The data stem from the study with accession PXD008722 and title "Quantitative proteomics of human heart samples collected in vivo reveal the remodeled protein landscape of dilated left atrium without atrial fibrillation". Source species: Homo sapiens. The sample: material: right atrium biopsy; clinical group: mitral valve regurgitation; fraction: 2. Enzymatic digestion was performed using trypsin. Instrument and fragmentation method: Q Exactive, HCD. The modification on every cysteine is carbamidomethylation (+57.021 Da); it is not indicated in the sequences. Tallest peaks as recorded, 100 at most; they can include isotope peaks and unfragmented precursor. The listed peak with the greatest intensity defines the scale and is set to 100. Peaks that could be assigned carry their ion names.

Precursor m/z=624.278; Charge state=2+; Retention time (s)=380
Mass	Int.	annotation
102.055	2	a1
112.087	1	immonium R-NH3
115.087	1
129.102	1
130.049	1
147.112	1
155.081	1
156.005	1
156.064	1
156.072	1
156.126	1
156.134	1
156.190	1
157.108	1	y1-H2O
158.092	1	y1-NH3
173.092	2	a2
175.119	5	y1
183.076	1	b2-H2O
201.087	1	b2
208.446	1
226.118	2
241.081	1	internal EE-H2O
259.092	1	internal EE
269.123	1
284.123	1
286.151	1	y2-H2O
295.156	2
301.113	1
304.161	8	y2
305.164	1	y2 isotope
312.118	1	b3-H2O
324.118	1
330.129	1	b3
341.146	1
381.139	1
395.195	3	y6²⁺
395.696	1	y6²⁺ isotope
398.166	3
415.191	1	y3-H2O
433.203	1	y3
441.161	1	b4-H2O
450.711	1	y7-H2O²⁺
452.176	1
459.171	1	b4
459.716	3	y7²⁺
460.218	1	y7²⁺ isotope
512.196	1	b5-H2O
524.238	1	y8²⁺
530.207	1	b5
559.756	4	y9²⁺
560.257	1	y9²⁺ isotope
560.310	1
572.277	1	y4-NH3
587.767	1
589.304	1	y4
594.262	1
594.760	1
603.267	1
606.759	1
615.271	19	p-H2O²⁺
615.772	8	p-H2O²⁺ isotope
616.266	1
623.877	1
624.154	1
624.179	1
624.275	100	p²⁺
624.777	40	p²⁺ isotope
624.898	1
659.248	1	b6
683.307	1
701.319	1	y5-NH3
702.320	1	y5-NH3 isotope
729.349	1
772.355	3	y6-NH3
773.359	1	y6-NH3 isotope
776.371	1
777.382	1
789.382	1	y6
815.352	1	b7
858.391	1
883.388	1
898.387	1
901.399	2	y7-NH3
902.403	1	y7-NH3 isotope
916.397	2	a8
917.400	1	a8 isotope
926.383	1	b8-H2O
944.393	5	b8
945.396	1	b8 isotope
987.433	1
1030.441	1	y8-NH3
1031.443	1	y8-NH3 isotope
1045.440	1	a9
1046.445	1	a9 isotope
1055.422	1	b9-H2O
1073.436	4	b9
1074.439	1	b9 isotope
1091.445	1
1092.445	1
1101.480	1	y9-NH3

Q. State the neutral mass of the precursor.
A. Applying (m/z − 1.00728) × 2 yields 1246.541 Da.

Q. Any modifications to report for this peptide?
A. No modifications to list.

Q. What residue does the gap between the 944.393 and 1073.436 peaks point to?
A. Measured gap 129.043 versus residue mass 129.043: a match to glutamate (E).

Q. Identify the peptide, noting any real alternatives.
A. EAEEAEREER (prob. 99%)

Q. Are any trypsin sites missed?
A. The chain stayed uncut after R7, which makes 1.

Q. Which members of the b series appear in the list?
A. b2, b3, b4, b5, b6, b7, b8 and b9.